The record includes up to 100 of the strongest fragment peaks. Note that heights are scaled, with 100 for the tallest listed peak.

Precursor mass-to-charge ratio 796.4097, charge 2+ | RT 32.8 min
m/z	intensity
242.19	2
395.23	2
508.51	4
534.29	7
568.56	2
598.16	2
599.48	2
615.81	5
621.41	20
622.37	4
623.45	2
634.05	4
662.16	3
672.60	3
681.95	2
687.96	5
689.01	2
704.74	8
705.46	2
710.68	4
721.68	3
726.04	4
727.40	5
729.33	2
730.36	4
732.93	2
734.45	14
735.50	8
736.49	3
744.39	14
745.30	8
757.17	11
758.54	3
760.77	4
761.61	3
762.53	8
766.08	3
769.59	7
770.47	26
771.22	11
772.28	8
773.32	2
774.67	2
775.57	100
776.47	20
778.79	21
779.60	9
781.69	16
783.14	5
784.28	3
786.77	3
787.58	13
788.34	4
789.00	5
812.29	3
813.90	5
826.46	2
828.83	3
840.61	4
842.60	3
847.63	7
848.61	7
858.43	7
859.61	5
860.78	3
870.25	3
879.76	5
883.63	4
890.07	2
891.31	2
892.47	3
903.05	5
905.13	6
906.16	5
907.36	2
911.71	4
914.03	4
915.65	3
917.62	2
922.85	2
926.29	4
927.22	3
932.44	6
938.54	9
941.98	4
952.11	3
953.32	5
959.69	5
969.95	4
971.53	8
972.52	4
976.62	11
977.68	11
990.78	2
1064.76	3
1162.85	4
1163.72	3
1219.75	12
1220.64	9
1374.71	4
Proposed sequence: LAGMGWEILSTGGTAK
Match confidence: confident, 99%
Modifications: none | Calculated mass: 1590.8076 Da | Error: -1.7 ppm | Share of listed intensity explained: 22% | Backbone bonds with an ion: 9 of 15 | Stretches of unproven order: L1-A2, G5-W6, T11-T14, A15-K16
Peak annotations: 242.19 = b3; 534.29 = y6; 621.41 = y7; 622.37 = y7 isotope; 704.74 = y14^2; 727.40 = b7-H2O; 734.45 = y8; 735.50 = y8 isotope; 787.58 = precursor-H2O^2; 847.63 = y9; 858.43 = b8; 971.53 = b9; 972.52 = b9 isotope; 976.62 = y10; 1219.75 = y12; 1220.64 = y12 isotope; 1374.71 = b14

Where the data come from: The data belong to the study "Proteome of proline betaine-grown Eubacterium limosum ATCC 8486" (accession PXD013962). Organism(s): Eubacterium limosum. Sample conditions: strain: ATCC 8486; material: cells; medium: defined medium with 50 mM proline betaine; treatment: growth substrate proline betaine. Enzymatic digestion was performed using trypsin. Spectrometer: Orbitrap Fusion. Fragment m/z values are accurate only to about 0.5.